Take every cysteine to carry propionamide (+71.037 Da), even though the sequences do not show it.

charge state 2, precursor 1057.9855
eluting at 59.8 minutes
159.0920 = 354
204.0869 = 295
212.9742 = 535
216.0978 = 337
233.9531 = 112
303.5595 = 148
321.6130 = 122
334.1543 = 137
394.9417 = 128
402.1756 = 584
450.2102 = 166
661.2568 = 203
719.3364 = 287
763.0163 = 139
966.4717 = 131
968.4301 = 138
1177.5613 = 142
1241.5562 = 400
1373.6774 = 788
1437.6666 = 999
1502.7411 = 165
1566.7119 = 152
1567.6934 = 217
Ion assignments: y3 (450.2102), y10 (1241.5562), y12 (1437.6666), y12^2 (719.3364), b2 (216.0978), b3 (402.1756), b13 (1566.7119), y10-CH4SO (1177.5613), y12-CH4SO (1373.6774), b5-NH3 (661.2568), internal WF (334.1543), immonium W (159.0920)
Call: TNWFEPVGSEYQQVM[Oxidation]QR [90%]
Modified residues: oxidation on M15
Error: +1.8 ppm
Intensity explained: 68%
Bonds covered: 6 of 16
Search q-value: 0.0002
Organism: Bos taurus
Order not fixed by the main ion series: T1-N2, F4-E5, P6-V7, G8-Q13, M15-R17

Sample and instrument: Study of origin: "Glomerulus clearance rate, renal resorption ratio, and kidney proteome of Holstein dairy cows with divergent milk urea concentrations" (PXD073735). Material from Bos taurus was analysed. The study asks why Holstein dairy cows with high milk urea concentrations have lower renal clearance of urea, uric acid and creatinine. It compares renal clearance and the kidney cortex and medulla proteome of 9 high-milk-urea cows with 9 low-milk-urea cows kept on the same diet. Sample conditions: strain: German Holstein; material: kidney cortex and medulla; medium: total mixed ration, 15% crude protein. Proteins were cut into peptides with trypsin. The data come from Q Exactive HF.